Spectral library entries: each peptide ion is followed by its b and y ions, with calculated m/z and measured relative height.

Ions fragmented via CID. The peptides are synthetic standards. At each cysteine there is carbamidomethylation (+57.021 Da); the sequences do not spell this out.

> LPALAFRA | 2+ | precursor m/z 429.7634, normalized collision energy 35
> 211.14 / 110 = b2
> 246.16 / 10 = y2
> 282.18 / 90 = b3
> 324.70 / 20 = y6++
> 373.22 / 999 = y7++
> 385.24 / 120 = b7++
> 393.22 / 150 = y3
> 395.27 / 80 = b4
> 464.26 / 260 = y4
> 466.30 / 100 = b5
> 577.35 / 140 = y5
> 648.38 / 320 = y6
> 745.44 / 80 = y7

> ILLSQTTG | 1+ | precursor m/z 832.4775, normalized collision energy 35
> 278.13 / 48 = y3
> 340.26 / 111 = b3
> 406.19 / 159 = y4
> 427.29 / 111 = b4
> 493.23 / 380 = y5
> 555.35 / 809 = b5
> 606.31 / 444 = y6
> 656.40 / 999 = b6
> 719.39 / 48 = y7
> 757.45 / 856 = b7

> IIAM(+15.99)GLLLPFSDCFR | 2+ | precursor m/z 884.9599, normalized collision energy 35
> 482.22 / 20 = y3
> 502.27 / 30 = b5
> 597.24 / 20 = y4
> 615.35 / 130 = b6
> 684.28 / 40 = y5
> 728.44 / 260 = b7
> 736.36 / 20 = y12++
> 771.88 / 100 = y13++
> 831.35 / 10 = y6
> 841.52 / 470 = b8
> 928.40 / 999 = y7
> 1041.48 / 380 = y8
> 1085.64 / 20 = b10
> 1154.57 / 200 = y9
> 1267.65 / 20 = y10
> 1324.67 / 50 = y11

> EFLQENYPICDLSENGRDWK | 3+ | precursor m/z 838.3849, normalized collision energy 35
> 277.12 / 40 = b2
> 333.19 / 60 = y2
> 388.20 / 20 = y6++
> 390.20 / 30 = b3
> 496.23 / 30 = y8++
> 518.26 / 50 = b4
> 552.78 / 20 = y9++
> 610.29 / 40 = y10++
> 647.30 / 40 = b5
> 661.34 / 20 = y5
> 690.30 / 90 = y11++
> 746.85 / 460 = y12++
> 761.35 / 50 = b6
> 775.38 / 30 = y6
> 795.37 / 869 = y13++
> 876.90 / 579 = y14++
> 924.41 / 30 = b7
> 933.93 / 779 = y15++
> 998.45 / 999 = y16++
> 1062.48 / 500 = y17++
> 1090.98 / 90 = b18++
> 1119.02 / 240 = y18++

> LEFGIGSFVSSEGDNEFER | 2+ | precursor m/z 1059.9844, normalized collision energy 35
> 390.20 / 10 = b3
> 447.22 / 40 = b4
> 451.23 / 60 = y3
> 560.31 / 70 = b5
> 580.27 / 50 = y4
> 617.33 / 20 = b6
> 694.32 / 150 = y5
> 704.36 / 40 = b7
> 708.31 / 20 = y12++
> 780.33 / 10 = y14++
> 809.34 / 100 = y6
> 851.43 / 100 = b8
> 865.39 / 160 = y16++
> 866.36 / 420 = y7
> 938.92 / 659 = y17++
> 950.50 / 240 = b9
> 995.41 / 230 = y8
> 1003.44 / 30 = y18++
> 1037.53 / 170 = b10
> 1082.44 / 350 = y9
> 1124.56 / 40 = b11
> 1169.47 / 999 = y10
> 1253.60 / 120 = b12
> 1268.54 / 430 = y11
> 1310.63 / 30 = b13
> 1415.61 / 230 = y12
> 1425.65 / 80 = b14
> 1502.64 / 140 = y13
> 1539.70 / 30 = b15
> 1559.66 / 519 = y14
> 1668.74 / 50 = b16
> 1672.74 / 30 = y15
> 1729.77 / 30 = y16
> 1815.81 / 20 = b17
> 1944.85 / 40 = b18

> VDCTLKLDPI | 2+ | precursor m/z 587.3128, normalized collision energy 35
> 215.10 / 40 = b2
> 229.15 / 639 = y2
> 344.18 / 120 = y3
> 359.18 / 20 = b6++
> 375.13 / 110 = b3
> 400.25 / 30 = y7++
> 415.73 / 20 = b7++
> 457.27 / 50 = y4
> 473.24 / 40 = b8++
> 476.18 / 40 = b4
> 480.27 / 320 = y8++
> 521.77 / 160 = b9++
> 537.78 / 80 = y9++
> 698.44 / 130 = y6
> 717.36 / 40 = b6
> 799.49 / 200 = y7
> 830.44 / 140 = b7
> 945.47 / 999 = b8
> 959.52 / 100 = y8
> 1042.52 / 20 = b9
> 1074.55 / 30 = y9

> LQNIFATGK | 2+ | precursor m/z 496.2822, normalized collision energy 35
> 204.13 / 20 = y2
> 242.15 / 280 = b2
> 305.18 / 50 = y3
> 356.19 / 80 = b3
> 376.22 / 60 = y4
> 439.74 / 80 = y8++
> 469.28 / 100 = b4
> 523.29 / 260 = y5
> 616.35 / 20 = b5
> 636.37 / 120 = y6
> 687.38 / 20 = b6
> 750.41 / 999 = y7
> 788.43 / 20 = b7
> 878.47 / 30 = y8

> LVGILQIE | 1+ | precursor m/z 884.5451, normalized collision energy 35
> 270.18 / 10 = b3
> 383.27 / 50 = b4
> 389.20 / 70 = y3
> 496.35 / 160 = b5
> 502.29 / 110 = y4
> 615.37 / 30 = y5
> 624.41 / 430 = b6
> 672.39 / 160 = y6
> 737.49 / 999 = b7
> 771.46 / 30 = y7

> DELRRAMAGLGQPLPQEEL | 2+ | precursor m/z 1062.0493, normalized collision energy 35
> 514.26 / 20 = b4
> 615.30 / 200 = y5
> 649.84 / 20 = b12++
> 670.36 / 20 = b5
> 698.36 / 20 = b13++
> 741.40 / 30 = b6
> 803.43 / 10 = b15++
> 825.44 / 90 = y7
> 867.46 / 50 = b16++
> 872.44 / 20 = b7
> 883.47 / 110 = y16++
> 931.98 / 250 = b17++
> 940.01 / 789 = y17++
> 943.48 / 20 = b8
> 953.49 / 10 = y8
> 996.50 / 370 = b18++
> 1000.50 / 10 = b9
> 1004.54 / 999 = y18++
> 1010.52 / 20 = y9
> 1113.58 / 10 = b10
> 1123.60 / 10 = y10
> 1170.60 / 20 = b11
> 1180.62 / 10 = y11
> 1298.66 / 20 = b12
> 1609.84 / 20 = y15

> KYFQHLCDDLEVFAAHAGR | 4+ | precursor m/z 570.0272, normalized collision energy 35
> 175.12 / 10 = y1
> 220.62 / 30 = y4++
> 232.14 / 20 = y2
> 256.14 / 30 = y5++
> 292.17 / 30 = b2
> 303.18 / 60 = y3
> 352.68 / 20 = b5++
> 365.19 / 70 = y7++
> 409.22 / 30 = b6++
> 414.73 / 70 = y8++
> 434.21 / 20 = y12+++
> 439.23 / 20 = b3
> 440.24 / 150 = y4
> 440.87 / 40 = b10+++
> 479.25 / 20 = y9++
> 483.89 / 20 = b11+++
> 487.56 / 20 = y13+++
> 489.24 / 30 = b7++
> 511.27 / 160 = y5
> 516.91 / 30 = b12+++
> 525.25 / 90 = y14+++
> 535.79 / 40 = y10++
> 546.75 / 30 = b8++
> 582.31 / 150 = y6
> 589.61 / 10 = b14+++
> 593.30 / 40 = y11++
> 604.26 / 50 = b9++
> 613.62 / 30 = y16+++
> 650.82 / 100 = y12++
> 658.98 / 50 = b16+++
> 660.81 / 70 = b10++
> 662.65 / 60 = y17+++
> 682.66 / 20 = b17+++
> 701.66 / 20 = b18+++
> 704.35 / 70 = b5
> 717.00 / 999 = y18+++
> 725.33 / 250 = b11++
> 729.38 / 130 = y7
> 730.83 / 140 = y13++
> 774.86 / 270 = b12++
> 787.38 / 70 = y14++
> 817.44 / 10 = b6
> 828.45 / 40 = y8
> 848.40 / 70 = b13++
> 855.90 / 50 = y15++
> 883.91 / 40 = b14++
> 919.93 / 30 = y16++
> 957.49 / 10 = y9

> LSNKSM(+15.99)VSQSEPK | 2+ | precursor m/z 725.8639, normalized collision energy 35
> 244.17 / 439 = y2
> 443.26 / 73 = b4
> 460.24 / 73 = y4
> 461.22 / 49 = y8++
> 530.29 / 122 = b5
> 568.78 / 97 = y10++
> 604.28 / 24 = b11++
> 625.81 / 122 = y11++
> 652.81 / 73 = b12++
> 669.32 / 195 = y12++
> 675.33 / 560 = y6
> 677.33 / 536 = b6
> 774.40 / 171 = y7
> 776.40 / 171 = b7
> 921.43 / 171 = y8
> 991.49 / 146 = b9
> 1008.47 / 999 = y9
> 1136.56 / 49 = y10
> 1207.56 / 463 = b11

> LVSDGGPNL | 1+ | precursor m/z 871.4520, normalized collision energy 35
> 343.20 / 450 = y3
> 400.22 / 140 = y4
> 415.22 / 20 = b4
> 457.24 / 220 = y5
> 472.24 / 20 = b5
> 529.26 / 160 = b6
> 572.27 / 190 = y6
> 626.31 / 30 = b7
> 659.30 / 999 = y7
> 740.36 / 460 = b8
> 758.37 / 80 = y8